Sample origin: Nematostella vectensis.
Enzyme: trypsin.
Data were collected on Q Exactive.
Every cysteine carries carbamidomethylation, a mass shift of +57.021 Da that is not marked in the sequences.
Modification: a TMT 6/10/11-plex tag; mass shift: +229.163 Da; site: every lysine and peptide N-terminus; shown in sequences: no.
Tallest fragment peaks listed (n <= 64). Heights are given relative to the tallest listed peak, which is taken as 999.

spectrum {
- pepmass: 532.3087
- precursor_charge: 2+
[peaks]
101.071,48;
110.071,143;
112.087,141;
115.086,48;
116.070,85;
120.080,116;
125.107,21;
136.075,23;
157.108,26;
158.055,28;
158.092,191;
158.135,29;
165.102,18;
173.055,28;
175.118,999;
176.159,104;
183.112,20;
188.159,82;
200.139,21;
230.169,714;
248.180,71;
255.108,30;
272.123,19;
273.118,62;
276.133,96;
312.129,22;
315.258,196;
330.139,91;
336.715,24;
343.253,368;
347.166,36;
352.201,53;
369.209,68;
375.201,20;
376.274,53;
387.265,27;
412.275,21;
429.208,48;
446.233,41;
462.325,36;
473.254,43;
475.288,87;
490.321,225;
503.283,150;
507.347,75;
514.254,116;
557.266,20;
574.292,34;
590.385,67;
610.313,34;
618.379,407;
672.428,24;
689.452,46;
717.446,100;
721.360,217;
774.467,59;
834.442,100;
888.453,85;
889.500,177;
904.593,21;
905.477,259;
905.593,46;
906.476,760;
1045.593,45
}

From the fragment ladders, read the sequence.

Given a precursor m/z of 532.3087 and a charge of 2+, the neutral mass equals 1062.603 Da.

y ladder, starting at 19.018 for water plus a proton, read from the C-terminus:
y1 175.118: +156.100 = R
y3 347.166: +172.048 = a gap consistent with D + G
y4 446.233: +99.067 = V
y5 574.292: +128.059 = Q
y6 721.360: +147.068 = F
The gap from the last y ion to the whole peptide (MH+) is 342.25, which corresponds to L/I with the terminal +229.16

Take a proton (1.007) as the start and read the b series from the N-terminus:
b1 343.253: +342.246 = L/I with the terminal +229.16
b2 490.321: +147.068 = F
b3 618.379: +128.058 = Q
b4 717.446: +99.067 = V
b5 774.467: +57.021 = G
b6 889.500: +115.033 = D
Spacing between the final b ion and MH+ minus water: 156.10 = R

The spectrum matches LFQVGDR, whose calculated mass is 1062.602 Da. The steps do not tell L from I, so the letters chosen there are not shown by the ladders.

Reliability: 0.99
Assignments: 101.071 = immonium Q; 112.087 = immonium R-NH3; 120.080 = immonium F; 157.108 = y1-H2O; 158.092 = y1-NH3; 173.055 = GD internal; 175.118 = y1; 230.169 = whole tag; 272.123 = VGD internal; 273.118 = y2-NH3; 276.133 = FQ internal; 315.258 = a1; 330.139 = y3-NH3; 343.253 = b1; 347.166 = y3; 375.201 = FQV internal; 429.208 = y4-NH3; 446.233 = y4; 462.325 = a2; 490.321 = b2; 557.266 = y5-NH3; 574.292 = y5; 590.385 = a3; 618.379 = b3; 689.452 = a4; 717.446 = b4; 721.360 = y6; 774.467 = b5; 889.500 = b6